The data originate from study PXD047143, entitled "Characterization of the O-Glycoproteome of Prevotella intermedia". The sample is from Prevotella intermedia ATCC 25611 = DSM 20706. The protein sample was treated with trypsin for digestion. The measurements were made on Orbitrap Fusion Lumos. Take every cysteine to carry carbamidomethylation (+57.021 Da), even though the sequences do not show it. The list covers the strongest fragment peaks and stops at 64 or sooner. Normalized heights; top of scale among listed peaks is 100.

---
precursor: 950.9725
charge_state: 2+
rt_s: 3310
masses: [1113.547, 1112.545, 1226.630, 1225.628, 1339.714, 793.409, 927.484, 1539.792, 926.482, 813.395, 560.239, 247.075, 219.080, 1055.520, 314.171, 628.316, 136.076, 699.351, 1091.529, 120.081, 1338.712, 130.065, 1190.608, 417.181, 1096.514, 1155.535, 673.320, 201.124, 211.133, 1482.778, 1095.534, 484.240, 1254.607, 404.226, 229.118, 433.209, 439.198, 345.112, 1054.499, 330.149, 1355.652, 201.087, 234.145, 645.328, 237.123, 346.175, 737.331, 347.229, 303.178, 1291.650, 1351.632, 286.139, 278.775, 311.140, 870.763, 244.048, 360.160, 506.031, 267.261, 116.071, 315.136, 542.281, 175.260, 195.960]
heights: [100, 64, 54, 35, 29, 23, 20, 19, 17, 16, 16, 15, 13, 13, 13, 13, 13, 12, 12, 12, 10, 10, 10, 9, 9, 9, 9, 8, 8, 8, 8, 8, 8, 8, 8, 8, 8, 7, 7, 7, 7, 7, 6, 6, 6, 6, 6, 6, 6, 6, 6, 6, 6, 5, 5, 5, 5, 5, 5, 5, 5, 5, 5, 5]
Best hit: DLFGLTVTNM[+15.9949]PSDFLSK
Assignment confidence: 90%
Alternative assignments: DM[+15.9949]LGELLGELNASHTGAR picked at isotope +1 (5%)
Different peptides fit this precursor.
PTMs: oxidation on M10
Formula: C85H133N19O28S
Monoisotopic mass: 1899.9288 Da
Error: +0.9 ppm
Matched intensity: 14%
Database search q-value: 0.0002
Observed mass: 1899.930 Da
Residues whose order the peaks leave open: D1-L2, F3-G4, T8-M10, P11-F14, S16-K17
Fragment assignments (first sequence): 234.145: y2 +SK | 347.229: y3 +L | 793.409: y7 | 1155.535: y10 +TNM[+15.9949] | 1254.607: y11 +V | 1355.652: y12 +T | 229.118: b2 +DL | 433.209: b4 +FG | 1190.608: y11-CH4SO | 1291.650: y12-CH4SO | 201.124: a2 | 120.081: imm F